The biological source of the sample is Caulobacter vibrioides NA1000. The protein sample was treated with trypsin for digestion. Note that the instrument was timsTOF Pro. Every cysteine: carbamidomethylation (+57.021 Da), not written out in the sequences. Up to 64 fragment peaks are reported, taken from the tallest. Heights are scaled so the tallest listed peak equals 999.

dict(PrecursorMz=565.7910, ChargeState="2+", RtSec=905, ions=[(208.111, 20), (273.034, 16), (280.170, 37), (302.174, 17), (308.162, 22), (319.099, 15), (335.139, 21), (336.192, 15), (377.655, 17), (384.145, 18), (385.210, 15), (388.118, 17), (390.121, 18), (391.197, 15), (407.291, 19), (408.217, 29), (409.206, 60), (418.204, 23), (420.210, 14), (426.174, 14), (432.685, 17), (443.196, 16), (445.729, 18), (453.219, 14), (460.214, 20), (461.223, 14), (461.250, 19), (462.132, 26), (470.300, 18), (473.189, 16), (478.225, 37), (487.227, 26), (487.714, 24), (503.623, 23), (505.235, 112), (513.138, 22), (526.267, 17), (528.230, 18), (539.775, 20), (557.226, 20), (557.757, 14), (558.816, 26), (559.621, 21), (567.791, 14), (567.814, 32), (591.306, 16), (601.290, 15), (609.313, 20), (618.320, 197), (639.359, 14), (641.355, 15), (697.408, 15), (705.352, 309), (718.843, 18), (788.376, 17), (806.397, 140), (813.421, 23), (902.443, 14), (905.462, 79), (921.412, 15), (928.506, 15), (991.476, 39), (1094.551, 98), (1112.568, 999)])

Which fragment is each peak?
705.352 y7, 618.320 y6, 806.397 y8, 505.235 y5, 905.462 y9, 409.206 b4-17, 487.227 y5-18, 418.204 y4, 308.162 b3-17, 601.290 y6-17, 385.210 internal PVTS

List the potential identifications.
QPVTSLSGGER (very high, 99%)

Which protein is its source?
ATP-binding protein Uup (uup, Q45978), residues 402 to 412.

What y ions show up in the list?
y4, y5, y6, y7, y8 and y9.

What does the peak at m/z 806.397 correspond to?
The annotation at m/z 806.397 is y8, which stands for the last 8 residues (TSLSGGER), charge 1+.